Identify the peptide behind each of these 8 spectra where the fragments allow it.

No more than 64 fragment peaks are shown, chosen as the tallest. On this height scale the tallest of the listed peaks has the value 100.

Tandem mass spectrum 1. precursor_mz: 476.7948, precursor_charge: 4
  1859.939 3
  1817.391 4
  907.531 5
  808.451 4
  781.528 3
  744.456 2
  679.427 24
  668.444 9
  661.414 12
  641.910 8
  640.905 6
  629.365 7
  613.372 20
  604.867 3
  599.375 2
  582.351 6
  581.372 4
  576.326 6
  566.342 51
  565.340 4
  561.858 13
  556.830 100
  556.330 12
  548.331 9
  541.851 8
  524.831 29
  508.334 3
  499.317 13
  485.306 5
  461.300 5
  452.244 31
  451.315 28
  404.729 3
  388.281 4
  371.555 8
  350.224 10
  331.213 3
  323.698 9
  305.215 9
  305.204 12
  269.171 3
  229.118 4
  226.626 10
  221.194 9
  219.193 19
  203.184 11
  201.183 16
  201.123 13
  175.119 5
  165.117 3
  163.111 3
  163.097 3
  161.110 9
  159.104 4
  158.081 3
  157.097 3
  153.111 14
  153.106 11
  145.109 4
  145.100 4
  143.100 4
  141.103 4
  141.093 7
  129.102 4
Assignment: none found
Precursor neutral mass: 1903.150 Da

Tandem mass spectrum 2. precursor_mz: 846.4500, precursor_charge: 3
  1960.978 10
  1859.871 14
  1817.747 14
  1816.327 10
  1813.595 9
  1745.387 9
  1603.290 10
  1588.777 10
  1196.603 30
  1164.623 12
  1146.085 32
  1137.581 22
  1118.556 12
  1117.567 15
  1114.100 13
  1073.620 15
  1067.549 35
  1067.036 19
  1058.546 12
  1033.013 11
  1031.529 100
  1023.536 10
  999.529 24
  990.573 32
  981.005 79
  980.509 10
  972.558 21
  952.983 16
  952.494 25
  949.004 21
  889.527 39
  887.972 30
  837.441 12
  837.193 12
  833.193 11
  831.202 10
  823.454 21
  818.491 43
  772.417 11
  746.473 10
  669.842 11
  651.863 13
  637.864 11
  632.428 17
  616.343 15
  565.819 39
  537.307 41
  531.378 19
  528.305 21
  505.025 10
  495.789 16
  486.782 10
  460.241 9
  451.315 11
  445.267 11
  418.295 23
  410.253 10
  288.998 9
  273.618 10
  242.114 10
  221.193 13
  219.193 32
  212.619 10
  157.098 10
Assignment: no reliable match
Precursor neutral mass: 2536.328 Da

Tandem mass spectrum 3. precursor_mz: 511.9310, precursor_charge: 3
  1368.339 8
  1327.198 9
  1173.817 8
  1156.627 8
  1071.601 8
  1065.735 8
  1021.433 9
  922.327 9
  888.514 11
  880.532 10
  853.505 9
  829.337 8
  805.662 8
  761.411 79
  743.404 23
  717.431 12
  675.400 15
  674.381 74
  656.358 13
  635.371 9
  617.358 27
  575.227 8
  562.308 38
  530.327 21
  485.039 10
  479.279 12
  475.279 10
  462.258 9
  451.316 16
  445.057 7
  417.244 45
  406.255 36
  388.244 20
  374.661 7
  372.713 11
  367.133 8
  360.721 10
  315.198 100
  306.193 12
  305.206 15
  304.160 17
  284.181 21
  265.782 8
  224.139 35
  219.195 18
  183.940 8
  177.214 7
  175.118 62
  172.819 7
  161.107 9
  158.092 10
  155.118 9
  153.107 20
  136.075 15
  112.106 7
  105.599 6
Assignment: (itraq8)-TSS(ph)LSGSLLER
Assignment confidence: weak
Close rivals: (itraq8)-TS(ph)SLSGSLLER, weak
The fragments leave the site open.
Precursor neutral mass: 1532.771 Da
Peak labels (best match):
  1368.339 8 "?"
  1327.198 9 "?"
  1173.817 8 "?"
  1156.627 8 "?"
  1071.601 8 "?"
  1065.735 8 "?"
  1021.433 9 "?"
  922.327 9 "?"
  888.514 11 "?"
  880.532 10 "?"
  853.505 9 "?"
  829.337 8 "?"
  805.662 8 "?"
  761.411 79 "y7"
  743.404 23 "y7-H2O"
  717.431 12 "?"
  675.400 15 "b4-H3PO4"
  674.381 74 "y6"
  656.358 13 "?"
  635.371 9 "?"
  617.358 27 "y5"
  575.227 8 "?"
  562.308 38 "b3-H3PO4"
  530.327 21 "y4"
  485.039 10 "?"
  479.279 12 "?"
  475.279 10 "b2-H2O"
  462.258 9 "?"
  451.316 16 "?"
  445.057 7 "?"
  417.244 45 "y3"
  406.255 36 "b1"
  388.244 20 "?"
  374.661 7 "?"
  372.713 11 "?"
  367.133 8 "?"
  360.721 10 "?"
  315.198 100 "?"
  306.193 12 "?"
  305.206 15 "whole tag"
  304.160 17 "y2"
  284.181 21 "?"
  265.782 8 "?"
  224.139 35 "?"
  219.195 18 "?"
  183.940 8 "?"
  177.214 7 "?"
  175.118 62 "y1"
  172.819 7 "?"
  161.107 9 "?"
  158.092 10 "y1-NH3"
  155.118 9 "?"
  153.107 20 "?"
  136.075 15 "?"
  112.106 7 "?"
  105.599 6 "?"

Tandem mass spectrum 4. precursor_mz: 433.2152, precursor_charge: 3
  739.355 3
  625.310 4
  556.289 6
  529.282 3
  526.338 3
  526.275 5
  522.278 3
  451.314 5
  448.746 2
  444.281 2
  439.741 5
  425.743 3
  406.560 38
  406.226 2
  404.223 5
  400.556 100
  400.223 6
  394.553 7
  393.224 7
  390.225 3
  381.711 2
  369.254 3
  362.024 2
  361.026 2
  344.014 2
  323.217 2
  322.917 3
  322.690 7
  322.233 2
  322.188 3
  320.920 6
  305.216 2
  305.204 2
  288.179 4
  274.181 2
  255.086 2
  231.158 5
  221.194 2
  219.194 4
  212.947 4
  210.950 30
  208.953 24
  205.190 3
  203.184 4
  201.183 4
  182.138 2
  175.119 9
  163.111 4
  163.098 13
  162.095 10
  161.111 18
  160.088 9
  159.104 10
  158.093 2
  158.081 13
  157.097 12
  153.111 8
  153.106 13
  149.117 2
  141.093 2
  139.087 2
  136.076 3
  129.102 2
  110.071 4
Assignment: (itraq8)-RNS(ph)YAFR
Assignment confidence: very strong
Monoisotopic mass: 1296.6283 Da; Precursor neutral mass: 1296.624 Da; Stretches of unproven order: none
Peak labels:
  739.355 3 "y6-H3PO4"
  625.310 4 "y5-H3PO4"
  556.289 6 "y4"
  529.282 3 "?"
  526.338 3 "?"
  526.275 5 "?"
  522.278 3 "?"
  451.314 5 "?"
  448.746 2 "?"
  444.281 2 "?"
  439.741 5 "b5-H3PO4++"
  425.743 3 "?"
  406.560 38 "?"
  406.226 2 "?"
  404.223 5 "b4-H3PO4++"
  400.556 100 "precursor-H3PO4+++"
  400.223 6 "?"
  394.553 7 "?"
  393.224 7 "y3"
  390.225 3 "?"
  381.711 2 "?"
  369.254 3 "?"
  362.024 2 "?"
  361.026 2 "?"
  344.014 2 "?"
  323.217 2 "?"
  322.917 3 "?"
  322.690 7 "b3-H3PO4++"
  322.233 2 "?"
  322.188 3 "y2"
  320.920 6 "?"
  305.216 2 "whole tag"
  305.204 2 "?"
  288.179 4 "b2++"
  274.181 2 "?"
  255.086 2 "?"
  231.158 5 "b1++"
  221.194 2 "?"
  219.194 4 "?"
  212.947 4 "?"
  210.950 30 "?"
  208.953 24 "?"
  205.190 3 "?"
  203.184 4 "?"
  201.183 4 "?"
  182.138 2 "?"
  175.119 9 "y1"
  163.111 4 "?"
  163.098 13 "?"
  162.095 10 "?"
  161.111 18 "?"
  160.088 9 "?"
  159.104 10 "?"
  158.093 2 "y1-NH3"
  158.081 13 "?"
  157.097 12 "?"
  153.111 8 "?"
  153.106 13 "?"
  149.117 2 "?"
  141.093 2 "?"
  139.087 2 "?"
  136.076 3 "imm Y"
  129.102 2 "?"
  110.071 4 "?"

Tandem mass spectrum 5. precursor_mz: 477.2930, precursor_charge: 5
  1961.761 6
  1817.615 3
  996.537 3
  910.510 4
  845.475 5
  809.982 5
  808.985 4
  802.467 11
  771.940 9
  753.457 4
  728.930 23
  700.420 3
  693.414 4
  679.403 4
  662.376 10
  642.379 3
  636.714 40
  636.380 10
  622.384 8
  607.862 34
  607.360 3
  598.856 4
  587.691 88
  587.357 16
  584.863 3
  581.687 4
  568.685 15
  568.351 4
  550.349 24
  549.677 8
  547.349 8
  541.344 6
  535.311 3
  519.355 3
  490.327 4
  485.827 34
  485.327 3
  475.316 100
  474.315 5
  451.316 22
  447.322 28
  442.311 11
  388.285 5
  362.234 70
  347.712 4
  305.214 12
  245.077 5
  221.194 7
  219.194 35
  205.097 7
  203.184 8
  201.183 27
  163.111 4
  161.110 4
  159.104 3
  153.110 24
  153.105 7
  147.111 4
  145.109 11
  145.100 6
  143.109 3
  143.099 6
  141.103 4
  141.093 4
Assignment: (itraq8)-GLFGGK(itraq8)DESK(itraq8)K(itraq8)
Assignment confidence: very strong
Monoisotopic mass: 2381.4353 Da; Precursor neutral mass: 2381.429 Da; Stretches of unproven order: none
Peak labels:
  1961.761 6 "?"
  1817.615 3 "?"
  996.537 3 "?"
  910.510 4 "?"
  845.475 5 "?"
  809.982 5 "?"
  808.985 4 "?"
  802.467 11 "?"
  771.940 9 "?"
  753.457 4 "?"
  728.930 23 "?"
  700.420 3 "?"
  693.414 4 "?"
  679.403 4 "b4"
  662.376 10 "int(GGK(itraq8)D)"
  642.379 3 "b7++"
  636.714 40 "y9+++"
  636.380 10 "?"
  622.384 8 "b3"
  607.862 34 "y5++"
  607.360 3 "?"
  598.856 4 "y5-H2O++"
  587.691 88 "y8+++"
  587.357 16 "?"
  584.863 3 "b6++"
  581.687 4 "?"
  568.685 15 "y7+++"
  568.351 4 "?"
  550.349 24 "y4++"
  549.677 8 "y6+++"
  547.349 8 "int(GGK(itraq8))"
  541.344 6 "y4-H2O++"
  535.311 3 "?"
  519.355 3 "?"
  490.327 4 "int(GK(itraq8))"
  485.827 34 "y3++"
  485.327 3 "?"
  475.316 100 "b2"
  474.315 5 "?"
  451.316 22 "y1"
  447.322 28 "a2"
  442.311 11 "y2++"
  388.285 5 "?"
  362.234 70 "b1"
  347.712 4 "?"
  305.214 12 "whole tag"
  245.077 5 "int(DE)"
  221.194 7 "?"
  219.194 35 "?"
  205.097 7 "int(FG)"
  203.184 8 "?"
  201.183 27 "?"
  163.111 4 "?"
  161.110 4 "?"
  159.104 3 "?"
  153.110 24 "?"
  153.105 7 "?"
  147.111 4 "?"
  145.109 11 "?"
  145.100 6 "?"
  143.109 3 "?"
  143.099 6 "?"
  141.103 4 "?"
  141.093 4 "?"

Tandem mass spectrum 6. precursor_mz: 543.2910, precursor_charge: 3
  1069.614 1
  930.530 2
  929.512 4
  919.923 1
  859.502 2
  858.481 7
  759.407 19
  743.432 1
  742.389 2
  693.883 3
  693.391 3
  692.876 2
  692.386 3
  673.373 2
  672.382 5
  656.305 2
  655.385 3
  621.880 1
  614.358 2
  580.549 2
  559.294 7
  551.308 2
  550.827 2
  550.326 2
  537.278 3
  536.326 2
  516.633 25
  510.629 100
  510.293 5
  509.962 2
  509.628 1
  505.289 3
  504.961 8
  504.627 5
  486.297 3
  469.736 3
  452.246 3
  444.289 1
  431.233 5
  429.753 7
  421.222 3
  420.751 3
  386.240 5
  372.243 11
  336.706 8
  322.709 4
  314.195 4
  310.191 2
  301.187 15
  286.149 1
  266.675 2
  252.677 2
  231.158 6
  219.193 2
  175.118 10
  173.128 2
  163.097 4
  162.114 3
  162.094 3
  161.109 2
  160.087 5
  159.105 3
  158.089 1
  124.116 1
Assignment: (itraq8)-RAS(ph)AVSLQQQR
Assignment confidence: very strong
Monoisotopic mass: 1626.8510 Da; Precursor neutral mass: 1626.851 Da; Stretches of unproven order: none
Peak labels:
  1069.614 1 "?"
  930.530 2 "y8 M+1"
  929.512 4 "y8"
  919.923 1 "?"
  859.502 2 "?"
  858.481 7 "y7"
  759.407 19 "y6"
  743.432 1 "?"
  742.389 2 "y6-NH3"
  693.883 3 "?"
  693.391 3 "?"
  692.876 2 "?"
  692.386 3 "?"
  673.373 2 "?"
  672.382 5 "y5"
  656.305 2 "?"
  655.385 3 "?"
  621.880 1 "?"
  614.358 2 "b9-H3PO4++"
  580.549 2 "?"
  559.294 7 "y4"
  551.308 2 "?"
  550.827 2 "b8-H3PO4++ M+1"
  550.326 2 "b8-H3PO4++"
  537.278 3 "precursor-H2O+++"
  536.326 2 "?"
  516.633 25 "?"
  510.629 100 "precursor-H3PO4+++"
  510.293 5 "?"
  509.962 2 "?"
  509.628 1 "?"
  505.289 3 "?"
  504.961 8 "?"
  504.627 5 "?"
  486.297 3 "b7-H3PO4++"
  469.736 3 "b6-H2O++"
  452.246 3 "?"
  444.289 1 "?"
  431.233 5 "y3"
  429.753 7 "y7++"
  421.222 3 "y7-NH3++"
  420.751 3 "?"
  386.240 5 "b5-H3PO4++"
  372.243 11 "?"
  336.706 8 "?"
  322.709 4 "?"
  314.195 4 "?"
  310.191 2 "?"
  301.187 15 "b3-H3PO4++"
  286.149 1 "y2-NH3"
  266.675 2 "b2++"
  252.677 2 "?"
  231.158 6 "b1++"
  219.193 2 "?"
  175.118 10 "y1"
  173.128 2 "?"
  163.097 4 "?"
  162.114 3 "?"
  162.094 3 "?"
  161.109 2 "?"
  160.087 5 "?"
  159.105 3 "?"
  158.089 1 "y1-NH3"
  124.116 1 "?"

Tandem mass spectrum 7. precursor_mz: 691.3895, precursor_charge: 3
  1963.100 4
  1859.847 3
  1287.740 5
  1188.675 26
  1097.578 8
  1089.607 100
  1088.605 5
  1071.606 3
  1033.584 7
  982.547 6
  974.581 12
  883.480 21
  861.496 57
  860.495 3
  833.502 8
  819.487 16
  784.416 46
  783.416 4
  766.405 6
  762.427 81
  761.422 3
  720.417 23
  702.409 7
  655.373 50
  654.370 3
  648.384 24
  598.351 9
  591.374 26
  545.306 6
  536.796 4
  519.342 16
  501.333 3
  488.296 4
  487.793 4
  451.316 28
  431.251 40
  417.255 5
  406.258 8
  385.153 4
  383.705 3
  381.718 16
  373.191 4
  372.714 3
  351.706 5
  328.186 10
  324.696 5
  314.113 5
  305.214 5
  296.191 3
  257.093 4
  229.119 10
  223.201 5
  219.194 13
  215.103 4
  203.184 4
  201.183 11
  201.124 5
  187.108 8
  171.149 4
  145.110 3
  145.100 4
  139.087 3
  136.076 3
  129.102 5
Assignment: (itraq8)-TLENVLDVVEGM(ox)K(itraq8) isolated at M+1
Assignment confidence: very strong
Monoisotopic mass: 2070.1492 Da; Precursor neutral mass: 2071.147 Da (M+1 peak); Stretches of unproven order: none
Peak labels:
  1963.100 4 "?"
  1859.847 3 "?"
  1287.740 5 "b9"
  1188.675 26 "b8"
  1097.578 8 "y7"
  1089.607 100 "b7"
  1088.605 5 "?"
  1071.606 3 "?"
  1033.584 7 "y7-CH4SO"
  982.547 6 "y6"
  974.581 12 "b6"
  883.480 21 "y5"
  861.496 57 "b5"
  860.495 3 "?"
  833.502 8 "a5"
  819.487 16 "y5-CH4SO"
  784.416 46 "y4"
  783.416 4 "?"
  766.405 6 "y4-H2O"
  762.427 81 "b4"
  761.422 3 "?"
  720.417 23 "y4-CH4SO"
  702.409 7 "?"
  655.373 50 "y3"
  654.370 3 "?"
  648.384 24 "b3"
  598.351 9 "y2"
  591.374 26 "y3-CH4SO"
  545.306 6 "?"
  536.796 4 "?"
  519.342 16 "b2"
  501.333 3 "b2-H2O"
  488.296 4 "?"
  487.793 4 "?"
  451.316 28 "y1"
  431.251 40 "?"
  417.255 5 "?"
  406.258 8 "b1"
  385.153 4 "?"
  383.705 3 "y4-H2O++"
  381.718 16 "?"
  373.191 4 "?"
  372.714 3 "?"
  351.706 5 "?"
  328.186 10 "y3++"
  324.696 5 "?"
  314.113 5 "?"
  305.214 5 "whole tag"
  296.191 3 "y3-CH4SO++"
  257.093 4 "?"
  229.119 10 "int(LD)"
  223.201 5 "?"
  219.194 13 "?"
  215.103 4 "int(DV)"
  203.184 4 "?"
  201.183 11 "?"
  201.124 5 "int(LD-CO)"
  187.108 8 "int(DV-CO)"
  171.149 4 "?"
  145.110 3 "?"
  145.100 4 "?"
  139.087 3 "?"
  136.076 3 "?"
  129.102 5 "?"

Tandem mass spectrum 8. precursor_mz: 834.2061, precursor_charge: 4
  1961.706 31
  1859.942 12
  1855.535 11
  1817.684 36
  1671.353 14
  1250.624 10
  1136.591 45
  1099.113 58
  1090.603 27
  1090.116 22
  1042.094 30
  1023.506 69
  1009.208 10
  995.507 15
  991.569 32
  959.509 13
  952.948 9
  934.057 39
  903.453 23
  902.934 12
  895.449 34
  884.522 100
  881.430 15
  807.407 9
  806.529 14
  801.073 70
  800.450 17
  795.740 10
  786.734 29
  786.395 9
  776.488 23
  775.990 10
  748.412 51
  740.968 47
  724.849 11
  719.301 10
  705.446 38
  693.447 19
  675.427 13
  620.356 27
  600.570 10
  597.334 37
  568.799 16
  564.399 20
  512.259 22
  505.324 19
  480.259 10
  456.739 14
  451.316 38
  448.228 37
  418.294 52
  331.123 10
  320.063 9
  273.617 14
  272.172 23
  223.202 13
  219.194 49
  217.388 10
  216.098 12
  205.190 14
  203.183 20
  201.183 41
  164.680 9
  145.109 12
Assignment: (itraq8)-ISDQM(ox)QINTDVTDAAGNK(itraq8)IEIK(itraq8) isolated at M+1
Assignment confidence: very strong
Monoisotopic mass: 3331.8061 Da; Precursor neutral mass: 3332.795 Da (M+1 peak); Stretches of unproven order: T12-D13, G16-K18
Peak labels:
  1961.706 31 "?"
  1859.942 12 "b15-CH4SO"
  1855.535 11 "?"
  1817.684 36 "?"
  1671.353 14 "?"
  1250.624 10 "b8"
  1136.591 45 "b7"
  1099.113 58 "y15++"
  1090.603 27 "y15-NH3++"
  1090.116 22 "y15-H2O++"
  1042.094 30 "y14++"
  1023.506 69 "b6"
  1009.208 10 "?"
  995.507 15 "a6"
  991.569 32 "y13++"
  959.509 13 "b6-CH4SO"
  952.948 9 "?"
  934.057 39 "y12++"
  903.453 23 "?"
  902.934 12 "?"
  895.449 34 "b5"
  884.522 100 "y11++"
  881.430 15 "?"
  807.407 9 "?"
  806.529 14 "y4"
  801.073 70 "?"
  800.450 17 "?"
  795.740 10 "?"
  786.734 29 "?"
  786.395 9 "?"
  776.488 23 "y9++"
  775.990 10 "?"
  748.412 51 "b4"
  740.968 47 "y8++"
  724.849 11 "?"
  719.301 10 "?"
  705.446 38 "y7++"
  693.447 19 "y3"
  675.427 13 "y3-H2O"
  620.356 27 "b3"
  600.570 10 "?"
  597.334 37 "?"
  568.799 16 "?"
  564.399 20 "y2"
  512.259 22 "?"
  505.324 19 "b2"
  480.259 10 "?"
  456.739 14 "?"
  451.316 38 "y1"
  448.228 37 "?"
  418.294 52 "b1"
  331.123 10 "int(SDQ)"
  320.063 9 "?"
  273.617 14 "?"
  272.172 23 "?"
  223.202 13 "?"
  219.194 49 "?"
  217.388 10 "?"
  216.098 12 "int(NT)"
  205.190 14 "?"
  203.183 20 "?"
  201.183 41 "?"
  164.680 9 "?"
  145.109 12 "?"

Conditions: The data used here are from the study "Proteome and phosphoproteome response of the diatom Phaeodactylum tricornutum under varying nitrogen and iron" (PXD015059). Origin (species): Phaeodactylum tricornutum. Spectrometer: LTQ Orbitrap Velos.